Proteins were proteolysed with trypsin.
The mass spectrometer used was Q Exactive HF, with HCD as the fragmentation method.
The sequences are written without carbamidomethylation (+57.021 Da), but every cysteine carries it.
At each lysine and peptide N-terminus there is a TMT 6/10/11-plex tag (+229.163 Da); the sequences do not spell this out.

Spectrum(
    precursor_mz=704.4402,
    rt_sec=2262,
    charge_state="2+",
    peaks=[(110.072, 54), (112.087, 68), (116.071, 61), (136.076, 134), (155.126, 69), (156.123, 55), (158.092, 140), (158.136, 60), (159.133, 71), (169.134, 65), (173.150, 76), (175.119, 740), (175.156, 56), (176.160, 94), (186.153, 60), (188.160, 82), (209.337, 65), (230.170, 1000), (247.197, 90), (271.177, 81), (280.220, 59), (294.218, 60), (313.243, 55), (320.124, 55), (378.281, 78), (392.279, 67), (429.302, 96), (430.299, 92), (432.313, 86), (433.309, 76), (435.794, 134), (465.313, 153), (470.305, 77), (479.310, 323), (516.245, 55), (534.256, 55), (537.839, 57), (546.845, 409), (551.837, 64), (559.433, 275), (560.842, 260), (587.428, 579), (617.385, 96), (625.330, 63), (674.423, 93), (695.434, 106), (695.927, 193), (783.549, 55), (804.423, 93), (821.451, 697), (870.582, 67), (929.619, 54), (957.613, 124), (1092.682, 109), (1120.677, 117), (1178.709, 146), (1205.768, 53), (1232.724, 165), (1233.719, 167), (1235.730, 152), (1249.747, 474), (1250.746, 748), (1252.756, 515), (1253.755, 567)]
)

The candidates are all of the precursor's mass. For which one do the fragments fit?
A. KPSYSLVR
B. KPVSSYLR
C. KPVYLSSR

Choice B (KPVSSYLR).

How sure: 99%
Peaks accounted for:
whole tag 230.17
y_1 175.12
y_7 821.45
b_1 587.43
b_5^2 479.31
a_1 559.43
b_6^2 560.84
p-NH3^2 695.93
y_1-NH3 158.09
Imm-Y 136.08
b_4^2 435.79
b_5 957.61
b_6 1120.68
a_6 1092.68
p-H2O^2 695.43
b_7^2 617.39
y_7-NH3 804.42
y_2-NH3 271.18
b_5-H2O^2 470.31
Imm-R-NH3 112.09
b_4 870.58
b_6-H2O^2 551.84
y_5 625.33
b_3 783.55
PVSSY internal 534.26
a_5 929.62